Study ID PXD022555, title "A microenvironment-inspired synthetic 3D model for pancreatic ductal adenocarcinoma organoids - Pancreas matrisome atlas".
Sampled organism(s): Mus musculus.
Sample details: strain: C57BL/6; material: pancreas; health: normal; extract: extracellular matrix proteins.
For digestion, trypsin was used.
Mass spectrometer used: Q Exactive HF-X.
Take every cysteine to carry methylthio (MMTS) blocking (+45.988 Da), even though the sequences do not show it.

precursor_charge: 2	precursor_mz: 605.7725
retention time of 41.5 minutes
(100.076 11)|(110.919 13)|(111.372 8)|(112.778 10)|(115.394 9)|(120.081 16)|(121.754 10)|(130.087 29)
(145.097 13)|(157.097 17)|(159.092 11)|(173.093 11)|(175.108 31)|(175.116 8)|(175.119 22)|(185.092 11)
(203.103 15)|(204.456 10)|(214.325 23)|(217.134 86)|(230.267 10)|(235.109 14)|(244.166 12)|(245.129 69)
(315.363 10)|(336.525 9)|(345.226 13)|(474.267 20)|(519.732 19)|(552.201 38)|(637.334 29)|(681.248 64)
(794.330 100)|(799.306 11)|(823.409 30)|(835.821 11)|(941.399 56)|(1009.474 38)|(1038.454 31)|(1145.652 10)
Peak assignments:
ion	m/z
y1 +R	175.119
y5	552.201
y6 +E	681.248
y7 +I	794.330
y8 +F	941.399
y9 +P	1038.454
y9(2+)	519.732
b2 +AT	173.093
a2	145.097
imm. F	120.081
Putative peptide: ATPFIECNGGR
Reliability: 99%
Close rivals: none in contention
Modifications: only the fixed ones; Chemical formula: C50H79N15O16S2; Precursor error: +2.8 ppm; Protein match: Collagen alpha-2(IV) chain (Col4a2, P08122); Location: 1647-1657; Order not fixed by the main ion series: A1-T2, C7-G10